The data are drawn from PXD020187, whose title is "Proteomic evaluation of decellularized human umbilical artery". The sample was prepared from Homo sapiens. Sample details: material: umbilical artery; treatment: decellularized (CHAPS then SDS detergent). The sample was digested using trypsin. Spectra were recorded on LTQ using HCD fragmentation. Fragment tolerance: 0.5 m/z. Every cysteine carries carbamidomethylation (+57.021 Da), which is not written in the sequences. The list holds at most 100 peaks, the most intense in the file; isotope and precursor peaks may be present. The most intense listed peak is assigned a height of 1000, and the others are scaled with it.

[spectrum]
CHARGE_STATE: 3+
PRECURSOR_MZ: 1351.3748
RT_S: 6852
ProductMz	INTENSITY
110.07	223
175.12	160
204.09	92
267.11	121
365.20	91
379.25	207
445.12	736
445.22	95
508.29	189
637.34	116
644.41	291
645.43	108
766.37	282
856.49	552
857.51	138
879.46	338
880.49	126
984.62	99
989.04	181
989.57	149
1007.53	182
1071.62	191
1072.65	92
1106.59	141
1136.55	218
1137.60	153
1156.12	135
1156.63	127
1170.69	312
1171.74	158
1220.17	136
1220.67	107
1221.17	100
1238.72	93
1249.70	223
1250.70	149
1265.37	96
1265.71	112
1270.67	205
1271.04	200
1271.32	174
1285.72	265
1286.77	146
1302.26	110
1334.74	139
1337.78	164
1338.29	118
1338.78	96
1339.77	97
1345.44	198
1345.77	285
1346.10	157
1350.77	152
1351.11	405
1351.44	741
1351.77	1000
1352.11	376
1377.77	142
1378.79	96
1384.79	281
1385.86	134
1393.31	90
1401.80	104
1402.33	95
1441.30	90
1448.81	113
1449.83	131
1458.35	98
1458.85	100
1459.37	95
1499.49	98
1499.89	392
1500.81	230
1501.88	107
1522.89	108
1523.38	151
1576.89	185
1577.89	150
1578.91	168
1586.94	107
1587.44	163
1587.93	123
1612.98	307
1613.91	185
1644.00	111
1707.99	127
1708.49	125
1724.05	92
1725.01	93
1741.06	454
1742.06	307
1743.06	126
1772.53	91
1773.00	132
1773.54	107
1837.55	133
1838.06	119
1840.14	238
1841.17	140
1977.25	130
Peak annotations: 175.12: y1 +R, 644.41: y6, 856.49: y8 +PD, 984.62: y9 +K, 1071.62: y10 +S, 1170.69: y11 +V, 1285.72: y12 +D, 1384.79: y13 +V, 1499.89: y14 +D, 1612.98: y15 +I, 1741.06: y16 +Q, 1840.14: y17 +V, 989.04: y18(2+) +H, 1302.26: y23(2+), 1337.78: y24(2+) +A, 1401.80: y25(2+) +Q, 1458.35: y26(2+) +L, 1522.89: y27(2+) +E, 1586.94: y28(2+) +Q, 1707.99: y30(2+) +EI, 1772.53: y31(2+) +E, 1270.67: y33(3+) +HE, 379.25: b3 +KLH, 508.29: b4 +E, 637.34: b5 +E, 766.37: b6 +E, 879.46: b7 +I, 1007.53: b8 +Q, 1136.55: b9 +E, 1249.70: b10 +L, 1377.77: b11 +Q, 1448.81: b12 +A, 1576.89: b13 +Q, 1106.59: b18(2+), 1156.12: b19(2+) +V, 1220.17: b20(2+) +Q, 1441.30: b24(2+), 1838.06: b32-H2O(2+), 1345.44: p-H2O(3+), 110.07: Imm-H, 645.43: y6 iso1, 857.51: y8 iso1, 880.49: b7 iso1, 1072.65: y10 iso1, 1137.60: b9 iso1, 1171.74: y11 iso1, 1250.70: b10 iso1, 1286.77: y12 iso1, 1378.79: b11 iso1, 1385.86: y13 iso1, 1500.81: y14 iso1, 1577.89: b13 iso1, 1613.91: y15 iso1, 1742.06: y16 iso1, 1841.17: y17 iso1
Peptide call: KLHEEEIQELQAQIQEQHVQIDVDVSKPDLTAALR via the M+1 peak
ID confidence: 0.35
Other contenders: KLHEEEIQELQ[+0.9840]AQIQEQHVQIDVDVSKPDLTAALR (0.20); KLHEEEIQELQAQIQEQHVQ[+0.9840]IDVDVSKPDLTAALR (0.10); KLHEEEIQELQAQIQEQ[+0.9840]HVQIDVDVSKPDLTAALR (0.10)